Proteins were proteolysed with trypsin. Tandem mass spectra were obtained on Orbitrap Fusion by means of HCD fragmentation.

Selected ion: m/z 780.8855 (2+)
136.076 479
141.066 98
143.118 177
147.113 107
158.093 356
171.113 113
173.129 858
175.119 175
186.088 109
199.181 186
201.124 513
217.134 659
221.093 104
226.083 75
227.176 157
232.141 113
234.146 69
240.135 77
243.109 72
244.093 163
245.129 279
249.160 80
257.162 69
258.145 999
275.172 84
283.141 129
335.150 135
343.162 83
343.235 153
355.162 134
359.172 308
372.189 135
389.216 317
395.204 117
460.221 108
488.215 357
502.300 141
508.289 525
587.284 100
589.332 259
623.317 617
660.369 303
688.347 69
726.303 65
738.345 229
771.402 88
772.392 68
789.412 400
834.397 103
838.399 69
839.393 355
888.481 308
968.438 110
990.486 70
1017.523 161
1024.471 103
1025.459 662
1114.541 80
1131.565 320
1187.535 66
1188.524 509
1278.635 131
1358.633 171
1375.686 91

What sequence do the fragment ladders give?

The uncharged mass of the precursor at m/z 780.8855 (2+) is 1559.756 Da.

y series from the C-terminal end, starting value H2O + H+ (19.018):
y1 147.113: +128.095 = K
y2 275.172: +128.059 = Q
y3 389.216: +114.044 = N
y4 502.300: +113.084 = L/I
y5 589.332: +87.032 = S
y6 660.369: +71.037 = A
y7 789.412: +129.043 = E
y8 888.481: +99.069 = V
y9 1017.523: +129.042 = E
y10 1131.565: +114.042 = N
y11 1278.635: +147.070 = F
y12 1375.686: +97.051 = P
Step from the final y ion to the whole peptide (MH+): 185.08 = a gap that may be A + N, or G + Q (this step gives no order)

The b-ion series, read from the N-terminus, with a start of 1.007 (one proton):
b2 186.088: +185.081 = a gap that may be A + N, or G + Q (this step gives no order)
b3 283.141: +97.053 = P

Reading, N- to C-terminus: (185.081 Da)PFNEVEASLNQK (unresolved stretches are given as masses). Leu and Ile weigh the same, so both are written L.

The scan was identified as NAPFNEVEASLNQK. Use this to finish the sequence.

NA accounts for the 185.081 gap (calc. 185.080).
Peptide mass: 1559.758 Da (calculated).

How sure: very strong
Annotated peaks:
y1: 147.113
y2: 275.172
y3: 389.216
y4: 502.300
y5: 589.332
y6: 660.369
y7: 789.412
y8: 888.481
y9: 1017.523
y10: 1131.565
y11: 1278.635
y12: 1375.686
y12++: 688.347
b2: 186.088
b3: 283.141
y2-H2O: 257.162
y2-NH3: 258.145
y3-NH3: 372.189
y7-H2O: 771.402
y7-NH3: 772.392
y10-NH3: 1114.541
a2: 158.093
int. NEV: 343.162
int. PFN: 359.172
int. PFNE: 488.215
int. PFNEV: 587.284